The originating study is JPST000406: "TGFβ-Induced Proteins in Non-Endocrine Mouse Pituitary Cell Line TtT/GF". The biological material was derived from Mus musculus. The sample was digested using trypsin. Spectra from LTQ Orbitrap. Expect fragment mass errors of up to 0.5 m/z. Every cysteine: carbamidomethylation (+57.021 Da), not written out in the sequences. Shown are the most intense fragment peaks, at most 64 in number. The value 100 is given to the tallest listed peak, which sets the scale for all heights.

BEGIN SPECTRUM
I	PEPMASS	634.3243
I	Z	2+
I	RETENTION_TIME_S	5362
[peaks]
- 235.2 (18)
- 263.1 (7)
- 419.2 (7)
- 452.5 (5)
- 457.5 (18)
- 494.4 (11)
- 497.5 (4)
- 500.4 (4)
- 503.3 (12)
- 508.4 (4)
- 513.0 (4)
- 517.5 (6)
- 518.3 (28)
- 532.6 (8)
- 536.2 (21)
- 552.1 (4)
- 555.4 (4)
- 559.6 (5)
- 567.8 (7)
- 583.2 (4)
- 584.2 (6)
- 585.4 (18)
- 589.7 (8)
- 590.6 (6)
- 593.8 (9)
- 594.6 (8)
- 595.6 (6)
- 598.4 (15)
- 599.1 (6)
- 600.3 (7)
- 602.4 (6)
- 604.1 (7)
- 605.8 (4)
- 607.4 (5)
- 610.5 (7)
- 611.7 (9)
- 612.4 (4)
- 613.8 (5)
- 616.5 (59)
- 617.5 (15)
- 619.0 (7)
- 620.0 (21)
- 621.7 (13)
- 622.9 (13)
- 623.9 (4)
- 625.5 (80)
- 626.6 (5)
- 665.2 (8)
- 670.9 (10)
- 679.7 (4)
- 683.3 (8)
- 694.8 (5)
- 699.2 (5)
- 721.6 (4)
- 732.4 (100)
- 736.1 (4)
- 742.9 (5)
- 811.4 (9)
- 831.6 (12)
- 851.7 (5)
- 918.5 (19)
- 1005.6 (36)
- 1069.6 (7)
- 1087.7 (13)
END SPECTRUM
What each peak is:
a2 235.2
b2 263.1
b4-H2O 419.2
y3 457.5
y8-H2O++ 494.4
y8++ 503.3
b5-H2O 518.3
b5 536.2
y4 585.4
precursor-H2O++ 625.5
b6-H2O 665.2
b6 683.3
y5 732.4
b7 811.4
y6 831.6
y7 918.5
y8 1005.6
b9-H2O 1069.6
b9 1087.7
Best candidate: DFSSVFQYLR[Label:13C(6)] 99%
Formula: C53[13C]6H84N14O17
Theoretical neutral mass: 1266.6340 Da
Error: +0.0 ppm
Cleavages seen: 7 of 9
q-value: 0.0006
Source protein: 3-hydroxyisobutyrate dehydrogenase, mitochondrial (Hibadh, Q99L13)
Position in protein: 321-330
Precursor neutral mass: 1266.634 Da